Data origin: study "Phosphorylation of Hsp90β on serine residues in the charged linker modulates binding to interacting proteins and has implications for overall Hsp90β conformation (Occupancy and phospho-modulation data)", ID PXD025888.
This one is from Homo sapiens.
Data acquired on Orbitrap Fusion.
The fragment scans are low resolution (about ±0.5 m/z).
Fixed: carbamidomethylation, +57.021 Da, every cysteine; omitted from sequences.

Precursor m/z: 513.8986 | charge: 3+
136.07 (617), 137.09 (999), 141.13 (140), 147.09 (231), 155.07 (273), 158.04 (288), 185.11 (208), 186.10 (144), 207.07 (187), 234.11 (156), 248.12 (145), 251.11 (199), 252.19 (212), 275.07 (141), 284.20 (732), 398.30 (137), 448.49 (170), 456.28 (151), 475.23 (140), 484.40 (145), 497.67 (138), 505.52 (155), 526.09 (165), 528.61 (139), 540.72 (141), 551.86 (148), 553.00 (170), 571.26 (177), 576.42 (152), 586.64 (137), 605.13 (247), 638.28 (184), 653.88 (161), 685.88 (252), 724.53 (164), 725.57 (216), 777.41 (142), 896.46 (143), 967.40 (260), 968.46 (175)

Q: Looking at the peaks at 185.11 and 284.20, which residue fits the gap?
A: Observed difference: 99.09. Matching residue: valine (V). Residue mass: 99.07.

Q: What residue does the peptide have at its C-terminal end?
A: Arginine, written R.

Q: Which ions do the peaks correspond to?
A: 185.11 (y1), 284.20 (y2), 456.28 (y4), 398.30 (y7++), 896.46 (y8), 967.40 (y9), 484.40 (y9++), 540.72 (y10++), 158.04 (a2), 571.26 (y5 or b11++), 968.46 (y9 iso1)

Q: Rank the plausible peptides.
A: NANCLATSHDGDVR[Label:13C(6)15N(4)] (99%)

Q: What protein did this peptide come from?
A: GATOR2 complex protein WDR59 (WDR59, Q6PJI9), residues 160 to 173.

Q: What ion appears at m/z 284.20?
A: The annotation at m/z 284.20 is y2, which stands for the last 2 residues (VR), charge 1+.